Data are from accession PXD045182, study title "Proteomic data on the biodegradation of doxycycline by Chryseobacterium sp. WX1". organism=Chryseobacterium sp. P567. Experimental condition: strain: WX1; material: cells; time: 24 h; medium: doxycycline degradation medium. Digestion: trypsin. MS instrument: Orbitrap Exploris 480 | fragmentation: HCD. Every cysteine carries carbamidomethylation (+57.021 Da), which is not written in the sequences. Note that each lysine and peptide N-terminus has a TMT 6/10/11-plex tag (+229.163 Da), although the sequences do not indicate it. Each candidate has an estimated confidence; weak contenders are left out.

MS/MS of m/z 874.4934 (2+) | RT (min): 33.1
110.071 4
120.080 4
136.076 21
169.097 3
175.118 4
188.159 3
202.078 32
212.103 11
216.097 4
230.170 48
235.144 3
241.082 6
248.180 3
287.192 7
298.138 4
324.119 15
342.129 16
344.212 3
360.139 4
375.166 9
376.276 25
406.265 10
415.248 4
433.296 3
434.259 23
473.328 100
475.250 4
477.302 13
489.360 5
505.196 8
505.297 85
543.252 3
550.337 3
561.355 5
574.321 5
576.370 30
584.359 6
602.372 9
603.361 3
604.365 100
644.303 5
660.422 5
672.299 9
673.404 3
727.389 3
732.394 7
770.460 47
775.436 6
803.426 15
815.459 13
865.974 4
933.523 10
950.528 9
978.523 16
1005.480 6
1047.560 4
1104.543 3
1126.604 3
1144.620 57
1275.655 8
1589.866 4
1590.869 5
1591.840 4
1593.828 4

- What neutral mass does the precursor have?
  1746.972 Da, which is the difference m/z − 1.00728 multiplied by 2.

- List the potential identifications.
  #1 GFAVPNYPAEPK 0.99

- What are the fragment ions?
  120.080 immonium F
136.076 immonium Y
169.097 internal PA
212.103 internal PN
230.170 tag ion
287.192 b1
298.138 internal PAE
375.166 internal PNY
376.276 y1
406.265 a2
434.259 b2
473.328 y2
477.302 a3
505.297 b3
543.252 internal PNYPA
576.370 a4
584.359 y3-H2O
602.372 y3
604.365 b4
672.299 internal PNYPAE
673.404 y4
770.460 y5
815.459 b6
865.974 parent-NH3++
933.523 y6
950.528 a7
978.523 b7
1047.560 y7
1126.604 y8-H2O
1144.620 y8
1275.655 b10

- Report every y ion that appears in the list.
  y1, y2, y3, y4, y5, y6, y7 and y8.

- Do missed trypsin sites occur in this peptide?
  No missed sites.

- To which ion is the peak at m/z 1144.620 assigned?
  m/z 1144.620: y8, the last 8 residues (PNYPAEPK), charge 1+.

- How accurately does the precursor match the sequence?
  Theoretical m/z = 874.4928, thus error = +0.7 ppm.